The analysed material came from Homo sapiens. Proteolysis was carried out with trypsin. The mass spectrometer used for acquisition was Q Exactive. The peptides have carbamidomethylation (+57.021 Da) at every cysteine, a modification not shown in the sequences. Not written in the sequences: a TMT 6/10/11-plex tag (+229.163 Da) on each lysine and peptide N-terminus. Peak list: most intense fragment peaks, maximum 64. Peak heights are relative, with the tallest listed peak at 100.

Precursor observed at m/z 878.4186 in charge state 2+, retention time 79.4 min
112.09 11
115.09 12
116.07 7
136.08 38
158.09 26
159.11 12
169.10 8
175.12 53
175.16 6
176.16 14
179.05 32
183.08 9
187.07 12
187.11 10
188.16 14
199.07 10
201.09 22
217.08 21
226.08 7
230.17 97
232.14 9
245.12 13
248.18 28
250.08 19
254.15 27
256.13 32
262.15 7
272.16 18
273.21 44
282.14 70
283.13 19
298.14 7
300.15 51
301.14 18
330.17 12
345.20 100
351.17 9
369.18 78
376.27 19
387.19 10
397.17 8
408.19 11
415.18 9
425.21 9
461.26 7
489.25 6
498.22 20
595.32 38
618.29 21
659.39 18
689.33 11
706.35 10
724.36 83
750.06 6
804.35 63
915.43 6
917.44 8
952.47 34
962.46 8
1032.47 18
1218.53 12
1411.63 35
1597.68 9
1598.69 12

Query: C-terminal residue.
R, that is, arginine.

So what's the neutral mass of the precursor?
It is 1754.823 Da, since (m/z − 1.00728) × 2 gives that value.

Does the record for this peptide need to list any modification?
Yes. On the peptide: deamidation on N1.

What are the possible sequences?
N(deam)GSEADIDEGLYSR
Probability correct: 0.99
Alternatives: none

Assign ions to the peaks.
112.09 = immonium R-NH3 | 136.08 = immonium Y | 158.09 = y1-NH3 | 175.12 = y1 | 183.08 = internal EA-H2O | 187.07 = internal AD | 199.07 = internal SE-H2O | 201.09 = internal EA | 217.08 = internal SE | 230.17 = cleaved tag | 245.12 = y2-NH3 | 262.15 = y2 | 300.15 = internal ADI | 345.20 = b1 | 408.19 = y3-NH3 | 415.18 = internal ADID | 425.21 = y3 | 461.26 = a3 | 489.25 = b3 | 595.32 = y5 | 618.29 = b4 | 689.33 = b5 | 706.35 = y6-H2O | 724.36 = y6 | 804.35 = b6 | 917.44 = b7 | 952.47 = y8 | 1032.47 = b8 | 1218.53 = b10 | 1411.63 = y13